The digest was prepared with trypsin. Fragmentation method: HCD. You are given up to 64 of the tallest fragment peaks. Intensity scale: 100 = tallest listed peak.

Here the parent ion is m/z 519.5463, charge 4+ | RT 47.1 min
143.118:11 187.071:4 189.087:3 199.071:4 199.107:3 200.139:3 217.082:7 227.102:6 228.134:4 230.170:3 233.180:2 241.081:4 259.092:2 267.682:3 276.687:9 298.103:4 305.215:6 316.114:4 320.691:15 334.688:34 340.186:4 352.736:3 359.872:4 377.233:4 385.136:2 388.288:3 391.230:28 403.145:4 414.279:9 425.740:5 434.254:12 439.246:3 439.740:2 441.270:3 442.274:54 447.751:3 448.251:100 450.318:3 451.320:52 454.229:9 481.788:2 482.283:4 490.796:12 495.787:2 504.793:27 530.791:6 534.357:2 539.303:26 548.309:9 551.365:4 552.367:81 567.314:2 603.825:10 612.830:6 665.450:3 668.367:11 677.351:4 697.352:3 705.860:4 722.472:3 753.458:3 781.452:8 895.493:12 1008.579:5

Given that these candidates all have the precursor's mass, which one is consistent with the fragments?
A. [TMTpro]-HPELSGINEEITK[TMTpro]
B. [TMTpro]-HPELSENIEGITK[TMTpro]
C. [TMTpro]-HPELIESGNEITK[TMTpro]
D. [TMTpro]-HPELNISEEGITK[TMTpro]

D, i.e. [TMTpro]-HPELNISEEGITK[TMTpro]. Number of matched b and y ions: 10 for A, 13 for B, 10 for C and 18 for D.

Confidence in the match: 0.99
Assignments: 187.071 internal EG | 189.087 internal SE-CO | 199.071 internal SE-H2O | 199.107 internal PE-CO | 200.139 internal LN-CO | 217.082 internal SE | 227.102 internal PE | 228.134 internal LN | 241.081 internal EE-H2O | 259.092 internal EE | 267.682 y2-H2O++ | 276.687 y2++ | 298.103 internal EEG-H2O | 305.215 cleaved tag | 316.114 internal EEG | 334.688 b3++ | 340.186 internal PEL | 352.736 y4-H2O++ | 391.230 b4++ | 403.145 internal SEEG | 414.279 a1 | 439.246 b5-H2O++ | 439.740 b5-NH3++ | 442.274 b1 | 448.251 b5++ | 451.320 y1 | 454.229 internal PELN | 495.787 b6-H2O++ | 504.793 b6++ | 534.357 y2-H2O | 539.303 b7-H2O++ | 548.309 b7++ | 552.367 y2 | 567.314 internal PELNI | 603.825 b8-H2O++ | 612.830 b8++ | 665.450 y3 | 668.367 b3 | 677.351 b9++ | 697.352 b10-NH3++ | 705.860 b10++ | 722.472 y4 | 753.458 a4 | 781.452 b4 | 895.493 b5 | 1008.579 b6